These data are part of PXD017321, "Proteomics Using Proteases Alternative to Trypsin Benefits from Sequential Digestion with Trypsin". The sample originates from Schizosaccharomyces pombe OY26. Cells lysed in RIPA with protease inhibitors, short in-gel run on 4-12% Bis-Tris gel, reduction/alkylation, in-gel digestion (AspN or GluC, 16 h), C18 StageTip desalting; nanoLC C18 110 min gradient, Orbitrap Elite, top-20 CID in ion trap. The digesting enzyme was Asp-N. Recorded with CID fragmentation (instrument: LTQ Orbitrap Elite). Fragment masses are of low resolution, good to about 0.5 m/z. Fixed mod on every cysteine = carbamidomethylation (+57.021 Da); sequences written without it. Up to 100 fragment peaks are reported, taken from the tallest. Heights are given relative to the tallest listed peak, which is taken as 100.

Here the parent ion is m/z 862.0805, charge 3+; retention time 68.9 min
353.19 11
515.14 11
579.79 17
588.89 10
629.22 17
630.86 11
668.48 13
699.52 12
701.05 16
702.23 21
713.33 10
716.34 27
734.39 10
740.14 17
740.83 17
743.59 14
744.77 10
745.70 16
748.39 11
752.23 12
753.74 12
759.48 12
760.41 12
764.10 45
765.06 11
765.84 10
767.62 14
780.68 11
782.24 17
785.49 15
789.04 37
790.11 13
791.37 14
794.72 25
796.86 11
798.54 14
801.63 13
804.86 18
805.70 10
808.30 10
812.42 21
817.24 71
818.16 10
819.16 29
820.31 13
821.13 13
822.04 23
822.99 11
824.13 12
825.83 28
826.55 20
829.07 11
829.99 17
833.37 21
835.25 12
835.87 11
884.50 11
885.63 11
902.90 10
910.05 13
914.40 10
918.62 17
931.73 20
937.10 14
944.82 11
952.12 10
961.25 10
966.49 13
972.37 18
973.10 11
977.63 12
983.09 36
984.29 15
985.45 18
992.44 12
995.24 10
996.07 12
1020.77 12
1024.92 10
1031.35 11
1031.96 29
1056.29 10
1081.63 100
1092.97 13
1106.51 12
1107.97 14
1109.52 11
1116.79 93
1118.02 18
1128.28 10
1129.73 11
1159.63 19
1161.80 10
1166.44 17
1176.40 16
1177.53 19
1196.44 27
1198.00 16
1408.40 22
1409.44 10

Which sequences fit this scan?
DEVFKEAGTKAPEEGKTLMVACSS
Confidence: 0.99

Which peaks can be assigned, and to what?
353.19  y3
748.39  b6
983.09  y19++
1116.79  b21++

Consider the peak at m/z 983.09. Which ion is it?
m/z 983.09 represents y19++, namely the last 19 residues (EAGTKAPEEGKTLMVACSS), charge 2+.

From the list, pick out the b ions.
b6 and b21.

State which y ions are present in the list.
y3 and y19.